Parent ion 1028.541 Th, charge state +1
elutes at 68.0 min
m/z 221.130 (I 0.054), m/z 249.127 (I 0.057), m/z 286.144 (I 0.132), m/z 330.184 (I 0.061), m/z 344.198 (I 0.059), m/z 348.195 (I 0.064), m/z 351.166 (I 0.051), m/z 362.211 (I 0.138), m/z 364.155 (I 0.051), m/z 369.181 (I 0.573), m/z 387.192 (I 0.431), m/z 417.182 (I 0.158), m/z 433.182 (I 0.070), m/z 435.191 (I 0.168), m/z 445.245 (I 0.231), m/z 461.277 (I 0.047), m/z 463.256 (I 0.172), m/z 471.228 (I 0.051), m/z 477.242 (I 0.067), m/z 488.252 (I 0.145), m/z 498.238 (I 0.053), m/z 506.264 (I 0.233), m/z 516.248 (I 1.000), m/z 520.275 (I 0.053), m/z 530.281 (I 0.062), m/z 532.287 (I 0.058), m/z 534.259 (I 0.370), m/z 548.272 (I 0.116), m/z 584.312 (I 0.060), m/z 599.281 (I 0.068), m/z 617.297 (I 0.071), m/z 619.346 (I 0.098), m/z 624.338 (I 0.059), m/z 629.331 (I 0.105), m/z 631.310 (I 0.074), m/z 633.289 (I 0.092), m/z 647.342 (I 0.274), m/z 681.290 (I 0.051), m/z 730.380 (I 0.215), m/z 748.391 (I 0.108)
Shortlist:
1. DAVTFITYV 0.99
PTMs: none | Molecular formula: C49H73N9O15 | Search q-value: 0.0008 | Protein: Cytoplasmic dynein 1 heavy chain 1 (DYNC1H1, Q14204) | Organism: Homo sapiens | Precursor neutral mass: 1027.534 Da | Order not shown by the fragments: D1-V3, Y8-V9
Peak annotations:
- b5-H2O, 516.25
- b4-H2O, 369.18
- b4, 387.19
- b5, 534.26
- b6, 647.34
- a5, 506.26
- b7-H2O, 730.38
- int. TFIT, 463.26
- int. TFI, 362.21
- b3, 286.14
- b7, 748.39
- b6-H2O, 629.33
- a6, 619.35
- int. VTF, 348.20
- int. VTF-H2O, 330.18
- int. TFI-H2O, 344.20
- y5-H2O, 624.34
- int. TF, 249.13
- int. TF-CO, 221.13
- int. VTFI, 461.28

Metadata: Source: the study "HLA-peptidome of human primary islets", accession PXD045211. The biological source of the sample is Homo sapiens. Islets lysed by bead beating in IGEPAL buffer; HLA-I complexes immunoprecipitated with W6/32 beads, peptides acid-eluted, 5 kDa filtered, C18 cleaned; nanoElute Aurora C18 60 min gradient on timsTOF SCP, DDA-PASEF. Sample conditions: material: pancreatic islets; clinical group: non-diabetic donor; treatment: none (untreated); extract: HLA class I-bound peptides (W6/32 immunoprecipitation). Enzyme: none (no digestion step). Acquisition was done on timsTOF SCP.